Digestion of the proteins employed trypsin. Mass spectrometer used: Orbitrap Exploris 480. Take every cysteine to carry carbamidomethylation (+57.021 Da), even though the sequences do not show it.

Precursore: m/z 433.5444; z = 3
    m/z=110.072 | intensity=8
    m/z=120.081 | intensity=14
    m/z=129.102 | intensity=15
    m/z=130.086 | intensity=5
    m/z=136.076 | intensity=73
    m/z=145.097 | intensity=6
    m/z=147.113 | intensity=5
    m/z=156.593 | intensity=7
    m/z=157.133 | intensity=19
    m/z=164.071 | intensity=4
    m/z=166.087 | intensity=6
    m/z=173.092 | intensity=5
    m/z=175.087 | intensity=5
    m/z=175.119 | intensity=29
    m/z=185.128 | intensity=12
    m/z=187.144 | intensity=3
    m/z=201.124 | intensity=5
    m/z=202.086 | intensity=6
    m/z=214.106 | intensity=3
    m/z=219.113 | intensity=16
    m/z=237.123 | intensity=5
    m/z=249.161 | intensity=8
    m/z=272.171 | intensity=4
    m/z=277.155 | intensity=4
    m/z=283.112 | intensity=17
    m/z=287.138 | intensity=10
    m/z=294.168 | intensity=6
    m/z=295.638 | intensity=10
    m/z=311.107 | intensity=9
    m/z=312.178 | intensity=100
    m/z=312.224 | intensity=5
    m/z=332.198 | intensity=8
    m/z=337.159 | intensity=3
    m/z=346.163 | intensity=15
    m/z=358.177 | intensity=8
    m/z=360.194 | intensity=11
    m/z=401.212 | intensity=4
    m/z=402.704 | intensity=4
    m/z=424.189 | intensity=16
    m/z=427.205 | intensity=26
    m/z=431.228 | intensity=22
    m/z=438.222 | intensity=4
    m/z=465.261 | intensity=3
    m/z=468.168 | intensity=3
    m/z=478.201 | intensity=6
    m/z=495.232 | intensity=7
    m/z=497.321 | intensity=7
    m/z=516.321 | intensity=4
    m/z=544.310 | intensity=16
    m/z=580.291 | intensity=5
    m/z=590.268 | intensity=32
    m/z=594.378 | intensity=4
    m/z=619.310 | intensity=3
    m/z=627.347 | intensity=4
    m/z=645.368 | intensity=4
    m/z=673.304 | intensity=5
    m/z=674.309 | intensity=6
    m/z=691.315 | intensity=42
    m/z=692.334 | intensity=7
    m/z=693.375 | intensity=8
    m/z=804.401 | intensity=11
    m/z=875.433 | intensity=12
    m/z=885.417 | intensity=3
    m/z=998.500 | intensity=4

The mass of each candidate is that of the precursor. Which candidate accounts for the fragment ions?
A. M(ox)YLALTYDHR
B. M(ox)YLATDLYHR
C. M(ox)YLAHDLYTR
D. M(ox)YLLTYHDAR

Answer: A

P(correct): 0.99
Marked peaks: 175.119 [y1], 312.178 [y2], 156.593 [y2++], 427.205 [y3], 214.106 [y3++], 590.268 [y4], 295.638 [y4++], 691.315 [y5], 346.163 [y5++], 804.401 [y6], 402.704 [y6++], 875.433 [y7], 438.222 [y7++], 311.107 [b2], 424.189 [b3], 495.232 [b4], 294.168 [y2-H2O], 673.304 [y5-H2O], 337.159 [y5-H2O++], 360.194 [b3-CH4SO], 431.228 [b4-CH4SO], 544.310 [b5-CH4SO], 283.112 [a2], 157.133 [LA-CO internal], 185.128 [LA internal], 249.161 [YL-CO internal], 277.155 [YL internal], 110.072 [imm H], 136.076 [imm Y]